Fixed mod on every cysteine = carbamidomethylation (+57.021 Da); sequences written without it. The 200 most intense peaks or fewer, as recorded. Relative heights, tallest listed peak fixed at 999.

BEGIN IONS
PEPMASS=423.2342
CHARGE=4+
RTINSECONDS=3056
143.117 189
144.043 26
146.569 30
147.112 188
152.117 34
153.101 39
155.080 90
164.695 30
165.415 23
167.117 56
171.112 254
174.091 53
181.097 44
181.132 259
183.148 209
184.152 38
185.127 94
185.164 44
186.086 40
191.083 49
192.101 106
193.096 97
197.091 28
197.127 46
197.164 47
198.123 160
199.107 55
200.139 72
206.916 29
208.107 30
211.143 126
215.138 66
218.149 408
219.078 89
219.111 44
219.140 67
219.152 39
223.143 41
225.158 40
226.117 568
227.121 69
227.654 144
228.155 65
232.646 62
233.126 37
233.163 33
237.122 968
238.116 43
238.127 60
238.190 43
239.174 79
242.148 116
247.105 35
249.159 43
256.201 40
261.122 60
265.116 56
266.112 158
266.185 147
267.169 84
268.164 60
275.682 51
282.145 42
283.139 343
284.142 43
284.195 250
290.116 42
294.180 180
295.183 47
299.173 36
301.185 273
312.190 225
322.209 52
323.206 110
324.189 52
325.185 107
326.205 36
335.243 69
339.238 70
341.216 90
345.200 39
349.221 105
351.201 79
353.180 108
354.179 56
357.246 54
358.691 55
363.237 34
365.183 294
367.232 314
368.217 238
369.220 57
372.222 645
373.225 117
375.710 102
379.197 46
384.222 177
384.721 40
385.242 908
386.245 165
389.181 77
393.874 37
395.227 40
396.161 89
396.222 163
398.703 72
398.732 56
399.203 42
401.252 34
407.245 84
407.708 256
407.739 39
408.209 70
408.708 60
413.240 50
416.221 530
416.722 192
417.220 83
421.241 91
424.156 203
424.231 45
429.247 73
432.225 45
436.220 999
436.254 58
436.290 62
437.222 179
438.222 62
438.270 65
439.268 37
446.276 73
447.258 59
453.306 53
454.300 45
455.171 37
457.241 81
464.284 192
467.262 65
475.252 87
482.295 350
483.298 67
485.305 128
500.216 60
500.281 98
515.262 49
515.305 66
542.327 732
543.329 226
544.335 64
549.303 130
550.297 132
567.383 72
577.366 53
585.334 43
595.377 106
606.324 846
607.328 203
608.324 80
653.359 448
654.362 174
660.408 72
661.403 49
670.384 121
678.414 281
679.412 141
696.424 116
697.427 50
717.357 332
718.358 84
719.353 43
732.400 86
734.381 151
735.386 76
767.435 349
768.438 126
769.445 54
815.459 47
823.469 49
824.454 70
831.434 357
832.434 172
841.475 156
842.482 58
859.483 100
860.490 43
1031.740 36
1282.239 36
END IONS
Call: [Acetyl]-KLTPITYPQGLAM[Oxidation]AK
Probability: 90%
Competing matches: none
Modified residues: acetylation on the N-terminus and oxidation on M13
Elemental formula: C77H128N18O22S
Monoisotopic mass: 1688.9171 Da
Share of listed intensity explained: 74%
Backbone bonds with an ion: 14 of 14
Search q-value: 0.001
Measured neutral mass: 1688.908 Da
Ion assignments:
143.117,a1+
147.112,y1+
171.112,b1+
181.097,int. TP-H2O
183.148,int. PI-CO
184.152,int. PI-CO isotope
185.127,int. LA
186.086,int. QG
191.083,int. AM[Oxidation]-CO
197.127,int. LT-H2O
198.123,int. PQ-CO
199.107,int. TP
200.139,y2-H2O+
211.143,int. PI
215.138,int. LT
218.149,y2+
219.078,int. AM[Oxidation]
226.117,int. PQ
227.121,int. PQ isotope
232.646,b4-H2O++
233.126,int. YP-CO
237.122,int. TY-CO
238.127,int. TY-CO isotope
242.148,int. GLA
247.105,int. TY-H2O
256.201,a2+
261.122,int. YP
265.116,int. TY
266.185,b2-H2O+
267.169,b2-NH3+
283.139,int. PQG
284.142,int. PQG isotope
284.195,b2+
290.116,int. AM[Oxidation]A
294.180,int. LTP-H2O
295.183,int. LTP-H2O isotope
301.185,y3-CH4SO+
312.190,int. LTP
357.246,a3+
365.183,y3+
367.232,b3-H2O+
368.217,b3-NH3+
369.220,b3-NH3+ isotope
372.222,y4-CH4SO+
373.225,y4-CH4SO+ isotope
384.222,y8-CH4SO++
384.721,y8-CH4SO++ isotope
385.242,b3+
386.245,b3+ isotope
389.181,int. YPQ
396.222,int. PQGL
407.708,y8-NH3++
408.209,y8-NH3++ isotope
408.708,y8-NH3++ 2nd isotope
413.240,int. TPIT
416.221,y8++
416.722,y8++ isotope
417.220,y8++ 2nd isotope
421.241,b7-H2O++
436.220,y4+
437.222,y4+ isotope
438.222,y4+ 2nd isotope
454.300,a4+
464.284,b4-H2O+
467.262,int. PQGLA
475.252,int. PITY
482.295,b4+
483.298,b4+ isotope
485.305,y5-CH4SO+
542.327,y6-CH4SO+
543.329,y6-CH4SO+ isotope
544.335,y6-CH4SO+ 2nd isotope
549.303,y5+
567.383,a5+
577.366,b5-H2O+
595.377,b5+
606.324,y6+
607.328,y6+ isotope
670.384,y7-CH4SO+
678.414,b6-H2O+
679.412,b6-H2O+ isotope
696.424,b6+
697.427,b6+ isotope
717.357,y7-NH3+
718.358,y7-NH3+ isotope
734.381,y7+
735.386,y7+ isotope
767.435,y8-CH4SO+
768.438,y8-CH4SO+ isotope
769.445,y8-CH4SO+ 2nd isotope
831.434,y8+
832.434,y8+ isotope
841.475,b7-H2O+
842.482,b7-H2O+ isotope
859.483,b7+
860.490,b7+ isotope

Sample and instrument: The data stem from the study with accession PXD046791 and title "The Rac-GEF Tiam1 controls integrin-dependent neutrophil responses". The sample material stems from Mus musculus. Experimental condition: material: neutrophils; treatment: fMLP; bait GST-Rac1-G15A; extract: GST-Rac1-G15A pull-down, high-pH reversed-phase fractions. Enzyme: trypsin. The mass spectrometer used was Orbitrap Fusion Lumos, with HCD as the fragmentation method.